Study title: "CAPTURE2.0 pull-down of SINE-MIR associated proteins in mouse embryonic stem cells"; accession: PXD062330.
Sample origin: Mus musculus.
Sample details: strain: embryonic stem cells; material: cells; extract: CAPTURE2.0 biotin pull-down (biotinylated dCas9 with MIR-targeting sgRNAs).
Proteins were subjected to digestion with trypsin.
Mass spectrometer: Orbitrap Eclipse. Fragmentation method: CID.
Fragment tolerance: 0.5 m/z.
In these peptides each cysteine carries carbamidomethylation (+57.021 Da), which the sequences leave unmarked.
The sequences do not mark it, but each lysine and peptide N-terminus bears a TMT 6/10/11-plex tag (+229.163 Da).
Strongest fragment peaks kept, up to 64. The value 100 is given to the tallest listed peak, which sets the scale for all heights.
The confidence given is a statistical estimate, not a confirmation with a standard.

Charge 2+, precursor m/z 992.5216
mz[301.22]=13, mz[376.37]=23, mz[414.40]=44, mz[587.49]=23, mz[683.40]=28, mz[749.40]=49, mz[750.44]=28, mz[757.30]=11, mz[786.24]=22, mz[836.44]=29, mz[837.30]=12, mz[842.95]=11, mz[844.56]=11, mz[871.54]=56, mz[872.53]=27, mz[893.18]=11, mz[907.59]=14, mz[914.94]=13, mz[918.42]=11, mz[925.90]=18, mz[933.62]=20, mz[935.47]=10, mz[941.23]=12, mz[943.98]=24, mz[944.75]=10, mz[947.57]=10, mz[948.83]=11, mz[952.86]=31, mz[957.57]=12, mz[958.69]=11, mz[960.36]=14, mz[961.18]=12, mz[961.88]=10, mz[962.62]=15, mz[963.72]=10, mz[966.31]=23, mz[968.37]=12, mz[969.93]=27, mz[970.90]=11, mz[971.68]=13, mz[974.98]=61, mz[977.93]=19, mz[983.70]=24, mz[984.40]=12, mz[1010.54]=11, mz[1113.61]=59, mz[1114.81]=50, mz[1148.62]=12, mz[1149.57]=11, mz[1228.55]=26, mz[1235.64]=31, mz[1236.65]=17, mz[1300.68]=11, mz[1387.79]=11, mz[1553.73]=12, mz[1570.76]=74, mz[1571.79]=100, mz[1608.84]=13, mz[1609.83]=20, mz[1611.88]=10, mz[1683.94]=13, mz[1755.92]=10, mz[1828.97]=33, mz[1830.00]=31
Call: ALPSSADNYSPFEK
Match probability: 99%
Close rivals: -
Mods: only the fixed ones; Formula: C84[13C]8H140N18[15N]2O28; Precursor mass error: -3.5 ppm; Bonds covered: 7 of 13; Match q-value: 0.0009; Protein: Pro-Pol-dUTPase polyprotein (pro-pol-dUTPase, V9H0W7); Residues: 490-503; Neutral mass: 1983.029 Da; Residues the ladder does not order: P3-A6, N8-Y9, P11-E13
Fragment annotation:
- 376.37: y1
- 749.40: y4
- 836.44: y5
- 1113.61: y7
- 1228.55: y8
- 1570.76: y12
- 786.24: y12++
- 1683.94: y13
- 301.22: b1
- 414.40: b2
- 871.54: b7
- 1148.62: b9
- 1235.64: b10
- 1608.84: b13
- 1553.73: y12-NH3
- 968.37: b8-NH3
- 957.57: a8
- 983.70: precursor-H2O++
- 750.44: y4 13C
- 837.30: y5 13C
- 872.53: b7 13C
- 1114.81: y7 13C
- 1149.57: b9 13C
- 1236.65: b10 13C